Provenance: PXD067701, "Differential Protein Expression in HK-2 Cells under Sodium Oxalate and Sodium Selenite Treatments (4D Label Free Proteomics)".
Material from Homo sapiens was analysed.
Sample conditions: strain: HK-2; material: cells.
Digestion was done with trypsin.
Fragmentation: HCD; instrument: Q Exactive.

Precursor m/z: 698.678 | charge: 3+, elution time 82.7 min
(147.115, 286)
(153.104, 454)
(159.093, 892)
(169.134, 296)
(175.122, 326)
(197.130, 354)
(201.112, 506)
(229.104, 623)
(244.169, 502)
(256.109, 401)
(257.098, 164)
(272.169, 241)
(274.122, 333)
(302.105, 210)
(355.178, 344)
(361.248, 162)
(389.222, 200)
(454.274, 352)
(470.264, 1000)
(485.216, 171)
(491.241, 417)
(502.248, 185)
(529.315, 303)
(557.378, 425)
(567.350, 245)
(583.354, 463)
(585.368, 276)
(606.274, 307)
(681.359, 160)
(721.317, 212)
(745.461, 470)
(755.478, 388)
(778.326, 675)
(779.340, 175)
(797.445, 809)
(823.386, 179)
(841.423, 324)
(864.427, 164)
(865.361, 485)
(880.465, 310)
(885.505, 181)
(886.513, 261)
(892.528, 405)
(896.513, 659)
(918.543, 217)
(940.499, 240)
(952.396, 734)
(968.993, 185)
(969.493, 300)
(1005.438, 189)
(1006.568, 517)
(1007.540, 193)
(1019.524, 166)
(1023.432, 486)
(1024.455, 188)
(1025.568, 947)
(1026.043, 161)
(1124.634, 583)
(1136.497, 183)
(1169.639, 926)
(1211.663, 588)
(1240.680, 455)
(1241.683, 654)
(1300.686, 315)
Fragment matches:
y1	175.122
y4	491.241
y5	606.274
y7	778.326
y8	865.361
y9	952.396
y10	1023.432
b3-H2O	355.178
b8-H2O	841.423
b9-H2O	940.499
b11-H2O	1124.634
b12-H2O	1211.663
Imm-W	159.093
First choice: VSWNITGTVLASSGDDGC[Carbamidomethyl]VR [fairly high, 90%]
Modifications: carbamidomethylation on C18 | Calculated mass: 2092.9848 Da | Matched intensity: 26% | Bonds covered: 7 of 19 | Protein: Nucleoporin SEH1 (SEH1L, Q96EE3)